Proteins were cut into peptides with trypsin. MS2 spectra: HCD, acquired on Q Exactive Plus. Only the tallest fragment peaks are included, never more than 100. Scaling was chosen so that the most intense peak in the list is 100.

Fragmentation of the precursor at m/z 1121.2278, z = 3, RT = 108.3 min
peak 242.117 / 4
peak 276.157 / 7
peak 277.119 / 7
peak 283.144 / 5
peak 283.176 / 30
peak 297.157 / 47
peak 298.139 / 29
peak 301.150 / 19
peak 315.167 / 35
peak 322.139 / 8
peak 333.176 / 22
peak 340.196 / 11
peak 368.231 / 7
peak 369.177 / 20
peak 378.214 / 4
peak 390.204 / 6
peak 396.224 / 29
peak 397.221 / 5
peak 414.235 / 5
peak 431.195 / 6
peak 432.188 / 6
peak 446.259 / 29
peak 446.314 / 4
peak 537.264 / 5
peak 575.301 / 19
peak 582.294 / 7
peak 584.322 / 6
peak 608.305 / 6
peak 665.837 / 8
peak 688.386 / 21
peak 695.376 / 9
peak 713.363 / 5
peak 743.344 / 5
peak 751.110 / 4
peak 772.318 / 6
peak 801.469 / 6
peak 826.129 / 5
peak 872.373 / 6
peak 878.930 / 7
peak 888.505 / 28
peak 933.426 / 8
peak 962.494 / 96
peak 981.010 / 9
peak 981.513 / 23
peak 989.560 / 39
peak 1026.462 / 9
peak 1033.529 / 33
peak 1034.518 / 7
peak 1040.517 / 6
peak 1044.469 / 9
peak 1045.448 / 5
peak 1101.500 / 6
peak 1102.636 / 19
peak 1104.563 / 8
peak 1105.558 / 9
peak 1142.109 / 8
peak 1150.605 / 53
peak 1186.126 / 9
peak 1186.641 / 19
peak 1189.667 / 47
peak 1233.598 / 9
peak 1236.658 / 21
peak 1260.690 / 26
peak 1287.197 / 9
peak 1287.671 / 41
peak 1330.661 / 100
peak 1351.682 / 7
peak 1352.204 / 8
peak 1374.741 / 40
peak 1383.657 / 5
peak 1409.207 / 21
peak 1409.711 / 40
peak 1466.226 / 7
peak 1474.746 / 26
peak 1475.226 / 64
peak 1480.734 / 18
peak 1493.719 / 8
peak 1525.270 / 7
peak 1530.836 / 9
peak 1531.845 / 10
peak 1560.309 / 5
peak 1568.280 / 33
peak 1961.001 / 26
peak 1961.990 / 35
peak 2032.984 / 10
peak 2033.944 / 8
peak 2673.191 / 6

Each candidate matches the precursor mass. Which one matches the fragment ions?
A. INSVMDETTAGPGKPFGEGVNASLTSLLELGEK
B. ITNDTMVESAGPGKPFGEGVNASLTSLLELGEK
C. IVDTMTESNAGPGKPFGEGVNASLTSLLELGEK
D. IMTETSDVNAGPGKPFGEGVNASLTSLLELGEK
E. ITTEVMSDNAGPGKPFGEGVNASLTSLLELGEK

A fits best. Matched ions (b and y): 24 for A, 18 for B, 17 for C, 17 for D and 18 for E.

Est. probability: 99%
Peak assignments:
y2	276.157
internal PGK	283.176
b3-H2O	297.157
b3-NH3	298.139
internal NSV	301.150
b3	315.167
y3	333.176
internal GPGK	340.196
b4-H2O	396.224
b4	414.235
internal PFGE	431.195
internal NSVM	432.188
y4	446.259
y5	575.301
internal PGKPFG	584.322
y6	688.386
b7-NH3	772.318
y7	801.469
b8-H2O	872.373
y8	888.505
y19++	981.010
y9	989.560
b10-H2O	1044.469
b10-NH3	1045.448
b11-H2O	1101.500
y10	1102.636
y23-NH3++	1142.109
y23++	1150.605
y24++	1186.126
y11	1189.667
y25++	1236.658
y12	1260.690
y26++	1287.197
y27++	1351.682
y13	1374.741
b14-H2O	1383.657
y28++	1409.207
y28++ 13C	1409.711
y29-NH3++	1466.226
y29++	1474.746
y15	1530.836
y15 13C	1531.845
y19	1961.001
y19 13C	1961.990
Probable second peptide in the scan: TGYFLLEDGNKIEFELYPEAAPGTVANFEK/3 at m/z 1121.55, with b3 322.139, y4 537.264, b5 582.294, y5 608.305, b6 695.376, y9 962.494, y10 1033.529, y11 1104.563, y13 1330.661, b13 1480.734, y14 1493.719, b17 2032.984